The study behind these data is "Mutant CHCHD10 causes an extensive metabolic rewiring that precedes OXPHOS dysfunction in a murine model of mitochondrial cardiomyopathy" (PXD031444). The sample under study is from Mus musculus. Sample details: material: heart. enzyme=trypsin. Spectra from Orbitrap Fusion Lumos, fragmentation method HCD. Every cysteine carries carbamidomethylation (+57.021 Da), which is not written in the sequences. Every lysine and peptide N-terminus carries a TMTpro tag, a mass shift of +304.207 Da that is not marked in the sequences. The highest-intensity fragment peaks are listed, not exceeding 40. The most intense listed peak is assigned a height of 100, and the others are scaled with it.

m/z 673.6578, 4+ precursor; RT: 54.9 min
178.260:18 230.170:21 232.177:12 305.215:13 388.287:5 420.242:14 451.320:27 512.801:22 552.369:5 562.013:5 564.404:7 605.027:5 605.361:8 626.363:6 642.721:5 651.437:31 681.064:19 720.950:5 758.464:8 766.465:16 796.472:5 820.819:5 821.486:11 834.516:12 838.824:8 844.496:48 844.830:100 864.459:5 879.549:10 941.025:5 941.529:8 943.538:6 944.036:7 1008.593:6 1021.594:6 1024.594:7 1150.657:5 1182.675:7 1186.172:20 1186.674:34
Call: DKGDAGVKELDSLK
Match probability: 99%
PTMs: only the fixed ones | Precursor error: +2.2 ppm | Share of listed intensity explained: 39% | Cleavages seen: 9 of 13 | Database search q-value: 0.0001 | Source protein: D-beta-hydroxybutyrate dehydrogenase, mitochondrial (Bdh1, Q80XN0) | Neutral mass: 2690.602 Da | Order not shown by the fragments: K2-D4, A5-V7
What each peak is: 305.215 -> cleaved tag; 420.242 -> b1+; 451.320 -> y1+; 512.801 -> b4++; 562.013 -> b8+++; 564.404 -> y2+; 605.027 -> b9+++; 605.361 -> int(KGD); 626.363 -> b7++; 642.721 -> b10+++; 651.437 -> y3+; 681.064 -> b11+++; 720.950 -> y7++; 766.465 -> y4+; 834.516 -> y10++; 879.549 -> y5+; 1008.593 -> y6+; 1024.594 -> b4+